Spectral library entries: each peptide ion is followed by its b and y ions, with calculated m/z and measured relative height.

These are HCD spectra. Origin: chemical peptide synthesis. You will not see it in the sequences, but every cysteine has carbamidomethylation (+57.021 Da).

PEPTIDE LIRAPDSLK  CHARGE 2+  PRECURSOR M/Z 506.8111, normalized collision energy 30
147.113, 87.35 y1
227.175, 2.30 b2
260.197, 15.89 y2
347.229, 50.10 y3
377.216, 8.71 b7²⁺
383.277, 12.00 b3
450.269, 5.91 y8²⁺
454.314, 6.21 b4
559.309, 2.71 y5
630.346, 8.44 y6
666.393, 100.00 b6
753.425, 88.72 b7
786.447, 8.70 y7
866.509, 78.76 b8
899.531, 1.73 y8

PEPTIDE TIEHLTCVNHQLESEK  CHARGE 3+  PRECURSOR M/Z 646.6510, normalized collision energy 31
147.113, 75.44 y1
215.139, 100.00 b2
276.155, 23.18 y2
344.182, 10.44 b3
363.187, 45.36 y3
435.719, 33.69 y7²⁺
481.241, 39.33 b4
492.230, 28.91 y4
492.741, 15.65 y8²⁺
542.275, 13.17 y9²⁺
594.325, 23.46 b5
603.290, 21.48 b10²⁺
605.314, 51.51 y5
622.290, 32.64 y10²⁺
667.320, 31.01 b11²⁺
672.814, 53.27 y11²⁺
695.372, 16.41 b6
723.862, 8.68 b12²⁺
729.356, 63.53 y12²⁺
733.373, 45.75 y6
788.383, 22.36 b13²⁺
797.886, 70.75 y13²⁺
855.403, 22.07 b7
862.407, 81.88 y14²⁺
870.432, 31.03 y7
896.420, 7.28 b15²⁺
954.471, 14.65 b8
984.474, 43.85 y8
1068.514, 13.89 b9
1083.543, 10.86 y9
1243.574, 9.86 y10
1344.621, 20.37 y11
1457.705, 12.81 y12

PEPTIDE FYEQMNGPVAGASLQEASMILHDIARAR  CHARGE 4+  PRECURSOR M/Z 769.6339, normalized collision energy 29
175.119, 7.28 y1
293.693, 2.04 y5²⁺
311.139, 25.68 b2
440.182, 11.88 b3
476.278, 2.72 y8²⁺
532.820, 3.08 y9²⁺
537.619, 4.13 y14³⁺
568.240, 12.98 b4
575.314, 5.46 y15³⁺
586.378, 7.72 y5
604.325, 4.92 y16³⁺
628.004, 2.97 y17³⁺
641.856, 19.37 y11²⁺
647.011, 4.60 y18³⁺
670.690, 8.27 y19³⁺
677.375, 40.23 y12²⁺
699.281, 9.63 b5
701.405, 2.06 y6
736.064, 13.24 y21³⁺
741.896, 57.76 y13²⁺
755.071, 5.93 y22³⁺
805.925, 100.00 y14²⁺
813.324, 7.46 b6
862.467, 38.33 y15²⁺
870.345, 26.10 b7
879.451, 3.23 y25³⁺
905.983, 62.26 y16²⁺
941.502, 20.72 y17²⁺
970.013, 94.58 y18²⁺
1005.531, 65.33 y19²⁺
1055.065, 7.62 y20²⁺
1066.466, 8.41 b9
1103.592, 6.11 y21²⁺
1132.102, 5.40 y22²⁺
1194.525, 2.79 b11

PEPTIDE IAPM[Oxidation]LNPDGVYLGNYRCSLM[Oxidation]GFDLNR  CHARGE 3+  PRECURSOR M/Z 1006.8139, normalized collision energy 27
175.119, 2.59 y1
185.128, 5.12 b2
282.181, 1.79 b3
402.246, 12.86 y3
429.217, 6.76 b4
542.301, 4.47 b5
656.344, 7.44 b6
721.363, 1.46 y6
774.358, 1.03 y12²⁺
831.380, 1.62 y13²⁺
859.891, 5.50 y14²⁺
868.398, 0.93 y7
916.433, 4.56 y15²⁺
997.964, 11.61 y16²⁺
1047.498, 1.86 y17²⁺
1068.514, 0.88 y9
1076.009, 22.86 y18²⁺
1076.022, 22.86 b19²⁺
1133.523, 4.15 y19²⁺
1182.049, 100.00 y20²⁺
1187.577, 0.64 b11
1239.070, 31.92 y21²⁺
1295.613, 26.58 y22²⁺
1369.130, 3.50 y23²⁺
1417.657, 5.63 y24²⁺

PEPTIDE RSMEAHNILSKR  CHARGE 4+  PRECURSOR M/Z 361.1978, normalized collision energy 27
175.119, 23.66 y1
195.627, 2.38 y3²⁺
244.140, 5.16 b2
252.169, 3.42 y4²⁺
289.843, 9.44 y7³⁺
303.214, 11.98 y2
313.523, 9.33 y8³⁺
356.663, 22.55 b6²⁺
365.732, 6.19 y6²⁺
375.181, 20.86 b3
390.246, 78.12 y3
413.685, 100.00 b7²⁺
429.228, 2.53 y11³⁺
434.262, 19.86 y7²⁺
469.780, 8.75 y8²⁺
470.227, 24.17 b8²⁺
503.330, 15.48 y4
504.223, 26.10 b4
534.301, 3.54 y9²⁺
575.261, 14.34 b5
616.414, 5.44 y5
712.320, 3.94 b6
730.457, 13.67 y6
826.362, 3.03 b7

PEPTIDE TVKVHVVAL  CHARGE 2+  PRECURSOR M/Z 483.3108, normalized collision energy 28
132.102, 35.77 y1
201.123, 68.85 b2
203.139, 95.26 y2
283.176, 21.37 b5²⁺
302.207, 15.06 y3
329.218, 3.16 b3
332.711, 100.00 b6²⁺
382.245, 85.89 b7²⁺
383.253, 18.27 y7²⁺
401.276, 4.19 y4
417.763, 92.38 b8²⁺
428.287, 9.69 b4
432.787, 9.19 y8²⁺
538.335, 11.90 y5
565.346, 75.29 b5
637.403, 12.30 y6
664.414, 91.31 b6
763.482, 68.60 b7
765.498, 77.49 y7
834.520, 16.27 b8
864.567, 3.14 y8

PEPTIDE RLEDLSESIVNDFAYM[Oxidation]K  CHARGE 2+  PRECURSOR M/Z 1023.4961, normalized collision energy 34
147.113, 17.10 y1
270.192, 2.51 b2
294.148, 42.48 y2
399.235, 10.40 b3
457.212, 32.45 y3
465.730, 8.09 b8²⁺
514.262, 62.94 b4
522.272, 3.51 b9²⁺
528.249, 11.96 y4
571.806, 11.72 b10²⁺
627.346, 9.61 b5
628.828, 2.21 b11²⁺
675.317, 11.25 y5
686.341, 26.07 b12²⁺
714.378, 7.64 b6
759.875, 3.07 b13²⁺
790.344, 3.55 y6
843.421, 28.86 b7
904.387, 5.63 y7
930.453, 27.93 b8
1043.537, 57.08 b9
1142.605, 36.06 b10
1256.648, 19.47 b11
1371.675, 100.00 b12
1518.743, 15.75 b13
1589.781, 37.35 b14
1752.844, 15.76 b15

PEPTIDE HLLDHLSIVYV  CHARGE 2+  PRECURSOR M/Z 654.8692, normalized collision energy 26
118.086, 2.57 y1
251.150, 6.56 b2
281.150, 52.05 y2
365.206, 8.70 b6²⁺
380.218, 4.96 y3
408.722, 39.58 b7²⁺
465.264, 63.09 b8²⁺
479.261, 2.86 b4
514.798, 100.00 b9²⁺
596.330, 35.18 b10²⁺
616.320, 4.54 b5
729.404, 11.72 b6
816.436, 8.64 b7
929.520, 24.55 b8
1028.589, 57.37 b9
1058.588, 3.43 y9
1191.652, 4.22 b10